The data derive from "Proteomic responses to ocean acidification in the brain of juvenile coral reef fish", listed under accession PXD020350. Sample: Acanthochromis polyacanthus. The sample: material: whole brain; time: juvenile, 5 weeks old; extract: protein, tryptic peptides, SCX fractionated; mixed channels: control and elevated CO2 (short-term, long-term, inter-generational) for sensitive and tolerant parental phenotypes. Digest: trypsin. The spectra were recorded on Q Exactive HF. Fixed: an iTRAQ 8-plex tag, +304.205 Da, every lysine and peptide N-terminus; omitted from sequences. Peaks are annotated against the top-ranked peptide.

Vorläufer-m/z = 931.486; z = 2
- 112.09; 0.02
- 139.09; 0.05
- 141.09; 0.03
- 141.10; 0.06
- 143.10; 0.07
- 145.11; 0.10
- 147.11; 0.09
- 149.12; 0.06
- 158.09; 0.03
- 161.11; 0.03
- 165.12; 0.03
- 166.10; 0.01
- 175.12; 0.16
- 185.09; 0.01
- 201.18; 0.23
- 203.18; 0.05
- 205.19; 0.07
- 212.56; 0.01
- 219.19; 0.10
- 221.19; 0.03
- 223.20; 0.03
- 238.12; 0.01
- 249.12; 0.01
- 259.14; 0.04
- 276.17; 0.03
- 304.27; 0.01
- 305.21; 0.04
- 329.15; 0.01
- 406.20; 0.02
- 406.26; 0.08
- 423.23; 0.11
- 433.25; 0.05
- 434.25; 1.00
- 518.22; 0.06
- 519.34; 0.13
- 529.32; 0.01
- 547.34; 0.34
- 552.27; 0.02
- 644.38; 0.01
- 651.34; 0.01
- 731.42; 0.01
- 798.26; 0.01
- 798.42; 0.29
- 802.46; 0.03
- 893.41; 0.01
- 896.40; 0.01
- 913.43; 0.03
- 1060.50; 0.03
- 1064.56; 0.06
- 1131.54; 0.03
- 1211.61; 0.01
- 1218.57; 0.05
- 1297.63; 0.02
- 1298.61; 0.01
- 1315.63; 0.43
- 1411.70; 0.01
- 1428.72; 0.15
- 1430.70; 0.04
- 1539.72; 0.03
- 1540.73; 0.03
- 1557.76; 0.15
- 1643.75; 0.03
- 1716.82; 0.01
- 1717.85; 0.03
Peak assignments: 434.25: b1, 1315.63: y11, 547.34: b2, 798.42: y6, 175.12: y1, 1428.72: y12, 519.34: a2, 423.23: y3, 406.26: a1, 1064.56: b7, 518.22: int. PSAFD, 1218.57: y10, 259.14: y2-17, 305.21: whole tag, 913.43: y7, 276.17: y2, 802.46: b5, 1060.50: y8, 1131.54: y9, 158.09: y1-17, 1297.63: y11-18, 552.27: y4, 112.09: imm. R-17, 406.20: y3-17, 651.34: y5, 731.42: b4, 1211.61: b8, 1298.61: y11-17, 644.38: b3, 896.40: y7-17, 1411.70: y12-17, 185.09: int. PS, 529.32: b2-18, 249.12: int. FT
Leading candidate: ELPSAFDFVEFTR, firm
Modifications: only the fixed ones
Matched intensity: 69%
Cleavages seen: 12 of 12
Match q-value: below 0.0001
Taxon: Acanthochromis polyacanthus